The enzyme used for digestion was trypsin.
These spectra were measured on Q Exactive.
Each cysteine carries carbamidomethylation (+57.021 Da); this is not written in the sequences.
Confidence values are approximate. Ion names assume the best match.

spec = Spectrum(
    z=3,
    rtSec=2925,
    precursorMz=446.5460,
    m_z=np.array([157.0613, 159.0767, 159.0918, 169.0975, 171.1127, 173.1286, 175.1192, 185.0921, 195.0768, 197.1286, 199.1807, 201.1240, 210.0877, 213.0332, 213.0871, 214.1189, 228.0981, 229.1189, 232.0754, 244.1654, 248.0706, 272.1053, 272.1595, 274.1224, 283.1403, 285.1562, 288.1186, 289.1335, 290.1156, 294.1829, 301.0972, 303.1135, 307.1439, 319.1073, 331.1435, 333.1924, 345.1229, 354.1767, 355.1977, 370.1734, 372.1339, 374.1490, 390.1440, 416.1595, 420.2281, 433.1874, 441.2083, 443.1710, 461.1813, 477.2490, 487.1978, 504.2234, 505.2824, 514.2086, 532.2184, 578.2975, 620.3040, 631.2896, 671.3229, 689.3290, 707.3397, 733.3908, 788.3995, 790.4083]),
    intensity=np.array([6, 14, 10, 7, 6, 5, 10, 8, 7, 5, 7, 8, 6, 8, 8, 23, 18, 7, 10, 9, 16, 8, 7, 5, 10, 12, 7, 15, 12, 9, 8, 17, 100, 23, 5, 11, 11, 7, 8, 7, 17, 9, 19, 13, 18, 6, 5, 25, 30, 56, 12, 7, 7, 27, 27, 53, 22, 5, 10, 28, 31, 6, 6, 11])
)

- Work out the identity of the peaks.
  307.1439	y_2 +CK
420.2281	y_3 +L
477.2490	y_4 +G
578.2975	y_5 +T
248.0706	b_2 +SC
319.1073	b_3 +A
390.1440	b_4 +A
461.1813	b_5 +A
532.2184	b_6 +A
289.1335	y_2-H2O
290.1156	y_2-NH3
788.3995	y_7-H2O
301.0972	b_3-H2O
372.1339	b_4-H2O
443.1710	b_5-H2O
514.2086	b_6-H2O
433.1874	a_5
504.2234	a_6
159.0767	internal TG
171.1127	internal GL
201.1240	internal ID-CO
214.1189	internal AAA
229.1189	internal ID
232.0754	internal CA
272.1595	internal TGL
274.1224	internal LC
285.1562	internal AAAA
303.1135	internal CAA
331.1435	internal GLC
374.1490	internal CAAA

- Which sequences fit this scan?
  {"SCAAAAIDTGLCK": "near certain, 99%"}

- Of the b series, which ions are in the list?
  b2, b3, b4, b5 and b6.